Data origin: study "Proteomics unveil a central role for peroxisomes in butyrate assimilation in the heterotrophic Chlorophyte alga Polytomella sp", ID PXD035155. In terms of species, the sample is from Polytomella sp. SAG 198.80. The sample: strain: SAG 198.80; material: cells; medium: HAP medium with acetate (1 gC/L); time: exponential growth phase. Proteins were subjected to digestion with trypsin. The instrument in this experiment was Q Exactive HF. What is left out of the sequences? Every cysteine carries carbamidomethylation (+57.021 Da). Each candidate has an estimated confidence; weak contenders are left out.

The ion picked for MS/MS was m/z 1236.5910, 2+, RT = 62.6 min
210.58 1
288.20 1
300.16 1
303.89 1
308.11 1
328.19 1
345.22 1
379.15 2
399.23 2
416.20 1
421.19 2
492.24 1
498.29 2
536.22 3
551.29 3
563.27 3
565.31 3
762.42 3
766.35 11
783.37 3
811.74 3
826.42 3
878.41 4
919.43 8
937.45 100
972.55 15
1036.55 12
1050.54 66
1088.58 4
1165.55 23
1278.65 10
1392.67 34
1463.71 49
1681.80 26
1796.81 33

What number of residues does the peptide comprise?
Peptide length = 22 residues.

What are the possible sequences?
LAACFLDSMANLDLPGW(diox)GYGIR
P(correct): 0.90

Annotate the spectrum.
288.20 → y2
345.22 → y3
565.31 → y5
783.37 → y6
937.45 → y8
1050.54 → y9
1165.55 → y10
1278.65 → y11
1392.67 → y12
1463.71 → y13
1681.80 → y15
1796.81 → y16
416.20 → b4
563.27 → b5
878.41 → b8
766.35 → y6-NH3
308.11 → int. CF
421.19 → int. CFL
536.22 → int. CFLD

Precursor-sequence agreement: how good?
Against the calculated m/z of 1236.5880, the error is +2.5 ppm.

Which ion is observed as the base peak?
Ion y8 is the peak at m/z 937.45: the last 8 residues (PGWGYGIR), charge 1+.

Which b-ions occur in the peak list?
b4, b5 and b8.

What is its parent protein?
Alpha-1,4 glucan phosphorylase (PPAR00522_LOCUS10682, A0A7S0V133, Polytomella parva), residues 173 to 194.